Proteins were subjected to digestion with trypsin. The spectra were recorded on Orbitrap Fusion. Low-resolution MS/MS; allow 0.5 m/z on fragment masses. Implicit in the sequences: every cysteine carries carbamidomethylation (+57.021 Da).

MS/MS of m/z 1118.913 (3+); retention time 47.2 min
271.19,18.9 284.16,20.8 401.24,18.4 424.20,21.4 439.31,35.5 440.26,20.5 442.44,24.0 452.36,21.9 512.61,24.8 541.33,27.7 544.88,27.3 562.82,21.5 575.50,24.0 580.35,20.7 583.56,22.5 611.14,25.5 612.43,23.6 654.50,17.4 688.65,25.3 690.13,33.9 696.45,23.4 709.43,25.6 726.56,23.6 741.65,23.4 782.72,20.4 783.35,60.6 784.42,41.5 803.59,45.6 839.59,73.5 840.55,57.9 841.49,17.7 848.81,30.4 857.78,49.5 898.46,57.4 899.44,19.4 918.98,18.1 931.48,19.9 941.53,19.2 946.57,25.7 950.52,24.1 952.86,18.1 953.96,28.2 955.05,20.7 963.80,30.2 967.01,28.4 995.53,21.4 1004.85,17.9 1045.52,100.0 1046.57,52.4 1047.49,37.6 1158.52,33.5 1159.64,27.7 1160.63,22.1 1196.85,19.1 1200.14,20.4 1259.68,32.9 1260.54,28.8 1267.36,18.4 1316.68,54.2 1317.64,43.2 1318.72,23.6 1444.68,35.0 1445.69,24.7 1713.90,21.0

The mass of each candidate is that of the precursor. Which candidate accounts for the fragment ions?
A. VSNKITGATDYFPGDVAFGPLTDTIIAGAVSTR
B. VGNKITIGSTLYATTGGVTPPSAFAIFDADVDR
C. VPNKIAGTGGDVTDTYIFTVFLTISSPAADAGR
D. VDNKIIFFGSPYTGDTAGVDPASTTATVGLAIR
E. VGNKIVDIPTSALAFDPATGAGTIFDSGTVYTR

Result: E, VGNKIVDIPTSALAFDPATGAGTIFDSGTVYTR. b and y ions matched to peaks: 5 for A, 10 for B, 3 for C, 5 for D and 19 for E.

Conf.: 0.99
Assigned peaks: 271.19: b3 | 439.31: y3 | 562.82: b11(2+) | 696.45: y6 | 709.43: b7-NH3 | 726.56: b7 | 783.35: y7 | 839.59: b8 | 857.78: y17(2+) | 898.46: y8 | 899.44: y8 M+1 | 1045.52: y9 | 1046.57: y9 M+1 | 1158.52: y10 | 1259.68: y11 | 1260.54: y11 M+1 | 1316.68: y12 | 1317.64: y12 M+1 | 1444.68: y14 | 1445.69: y14 M+1 | 1713.90: y17